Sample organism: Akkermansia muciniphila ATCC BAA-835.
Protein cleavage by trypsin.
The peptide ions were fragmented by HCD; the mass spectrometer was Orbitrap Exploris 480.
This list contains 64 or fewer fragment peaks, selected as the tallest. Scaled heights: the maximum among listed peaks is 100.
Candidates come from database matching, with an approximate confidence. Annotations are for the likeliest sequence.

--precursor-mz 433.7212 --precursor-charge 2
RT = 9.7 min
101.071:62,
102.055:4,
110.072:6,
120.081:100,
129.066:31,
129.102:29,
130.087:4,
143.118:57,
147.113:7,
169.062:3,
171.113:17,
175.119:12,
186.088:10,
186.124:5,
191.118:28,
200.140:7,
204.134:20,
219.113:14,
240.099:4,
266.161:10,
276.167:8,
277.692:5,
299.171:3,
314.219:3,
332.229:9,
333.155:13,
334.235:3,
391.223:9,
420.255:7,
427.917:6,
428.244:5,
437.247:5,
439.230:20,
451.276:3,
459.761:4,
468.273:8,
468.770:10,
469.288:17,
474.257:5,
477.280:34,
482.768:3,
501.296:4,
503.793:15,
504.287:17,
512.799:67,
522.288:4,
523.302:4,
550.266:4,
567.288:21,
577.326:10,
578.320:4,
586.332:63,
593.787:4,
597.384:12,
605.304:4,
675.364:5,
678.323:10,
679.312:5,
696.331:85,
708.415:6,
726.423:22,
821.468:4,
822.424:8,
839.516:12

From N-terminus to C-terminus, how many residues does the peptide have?
It has 7 residues.

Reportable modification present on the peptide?
No, none.

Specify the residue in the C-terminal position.
Arginine, symbol R.

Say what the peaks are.
175.119 (y1 +R); 276.167 (y2 +T); 439.230 (y3 +Y); 567.288 (y4 +Q); 696.331 (y5 +E); 171.113 (b2 +AV); 550.266 (y4-NH3); 678.323 (y5-H2O); 143.118 (a2); 101.071 (imm. Q); 102.055 (imm. E)

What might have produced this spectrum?
AVEQYTR
Confidence in the match: 0.99
Another precursor seems to contribute: GAFANLEKHKGK (3+), giving 129.066 (b2); 147.113 (y1); 204.134 (y2); 332.229 (y3); 469.288 (y4); 597.384 (y5); 726.423 (y6)